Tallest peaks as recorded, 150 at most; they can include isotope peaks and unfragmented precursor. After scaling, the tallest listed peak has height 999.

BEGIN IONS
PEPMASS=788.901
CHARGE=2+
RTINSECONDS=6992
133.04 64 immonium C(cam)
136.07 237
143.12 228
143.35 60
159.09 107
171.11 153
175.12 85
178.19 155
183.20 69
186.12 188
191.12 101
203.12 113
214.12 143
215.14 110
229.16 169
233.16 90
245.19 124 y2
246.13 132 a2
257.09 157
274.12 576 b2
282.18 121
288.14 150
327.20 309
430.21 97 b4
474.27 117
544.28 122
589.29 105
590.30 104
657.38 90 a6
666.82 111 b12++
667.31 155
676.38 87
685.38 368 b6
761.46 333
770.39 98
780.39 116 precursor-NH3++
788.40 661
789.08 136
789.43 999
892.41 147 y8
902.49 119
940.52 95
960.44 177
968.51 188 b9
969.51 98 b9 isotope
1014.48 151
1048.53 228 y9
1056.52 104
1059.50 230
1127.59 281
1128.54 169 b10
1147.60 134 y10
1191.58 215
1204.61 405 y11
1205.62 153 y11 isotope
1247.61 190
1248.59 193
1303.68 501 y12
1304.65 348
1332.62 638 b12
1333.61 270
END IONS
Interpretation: LC(+57.02)VGVRPGEC(+57.02)FGLL
Est. probability: 99%
Close rivals: -
Molecular formula: C69H113N19O19S2
Bonds covered: 8 of 13
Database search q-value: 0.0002
Source protein: Retinal-specific phospholipid-transporting ATPase ABCA4 (ABCA4, P78363)
Species: Homo sapiens
Measured neutral mass: 1575.787 Da

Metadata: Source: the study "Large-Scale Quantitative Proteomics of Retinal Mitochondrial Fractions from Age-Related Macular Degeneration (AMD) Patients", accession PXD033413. Source organism: Homo sapiens. Experimental condition: material: retinal pigment epithelium, organelle-enriched fraction; clinical group: early AMD (Minnesota Grading System stage 2). For digestion, trypsin was used. Instrument | Orbitrap Fusion Lumos.